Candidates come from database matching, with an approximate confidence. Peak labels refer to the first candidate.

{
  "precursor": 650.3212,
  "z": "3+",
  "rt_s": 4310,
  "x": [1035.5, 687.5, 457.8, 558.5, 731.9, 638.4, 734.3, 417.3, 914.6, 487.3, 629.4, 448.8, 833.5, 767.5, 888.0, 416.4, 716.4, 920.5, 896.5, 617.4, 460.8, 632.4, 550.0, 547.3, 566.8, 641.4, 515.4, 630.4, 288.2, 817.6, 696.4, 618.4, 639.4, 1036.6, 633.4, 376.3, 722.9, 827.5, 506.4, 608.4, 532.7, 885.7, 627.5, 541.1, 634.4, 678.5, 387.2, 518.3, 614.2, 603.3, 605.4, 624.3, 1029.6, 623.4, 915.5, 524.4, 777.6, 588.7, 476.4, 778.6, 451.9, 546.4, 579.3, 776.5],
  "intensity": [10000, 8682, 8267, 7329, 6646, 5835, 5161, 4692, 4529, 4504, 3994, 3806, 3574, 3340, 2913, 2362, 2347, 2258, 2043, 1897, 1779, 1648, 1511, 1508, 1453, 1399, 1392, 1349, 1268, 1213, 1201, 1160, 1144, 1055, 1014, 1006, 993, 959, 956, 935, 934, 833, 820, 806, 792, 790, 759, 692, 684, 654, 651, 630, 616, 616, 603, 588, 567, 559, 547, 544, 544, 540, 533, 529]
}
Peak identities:
y2 288.2
y3 416.4
y9++ 457.8
b2 476.4
y4 487.3
y10-H2O++ 506.4
y10++ 515.4
y11-H2O++ 550.0
y5 558.5
b8++ 566.8
b3 605.4
y12++ or b9-H2O++ 608.4
b9++ 617.4
y6 629.4
y6 isotope 630.4
b11-H2O++ 687.5
b11++ 696.4
y7 716.4
b12-H2O++ 722.9
b12++ 731.9
b4 734.3
b13++ 767.5
y8 817.6
b5 833.5
b15++ 888.0
y9-H2O 896.5
y9 914.6
y9 isotope 915.5
b6 920.5
y10 1029.6
b7 1035.5
b7 isotope 1036.6
Peptide matches: {"(tmt)-MDEEVSDPTSAAAQLR": 0.99}
Elemental formula: C77[13C]4H134N21[15N]O31S
Calculated monoisotopic mass: 1947.9411 Da
Precursor mass error: +0.4 ppm
Intensity explained: 71%
Cleavages seen: 14 of 15
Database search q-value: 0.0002
Organism: Homo sapiens
Observed mass: 1947.942 Da
Order not shown by the fragments: M1-D2

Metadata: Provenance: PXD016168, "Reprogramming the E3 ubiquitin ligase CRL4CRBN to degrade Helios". Species sampled: Homo sapiens. Sample conditions: run type: fraction series; strain: Jurkat; material: cells; health: T-cell acute lymphoblastic leukemia cell line; time: 4 hours; tmt channels: vehicle (DMSO) x3, ALV1 1 µM, ALV2 1 µM; fraction: 16. The peptides come from proteins digested with trypsin. Run on Orbitrap Fusion Lumos, fragmented with CID. Fragment tolerance: 0.5 m/z.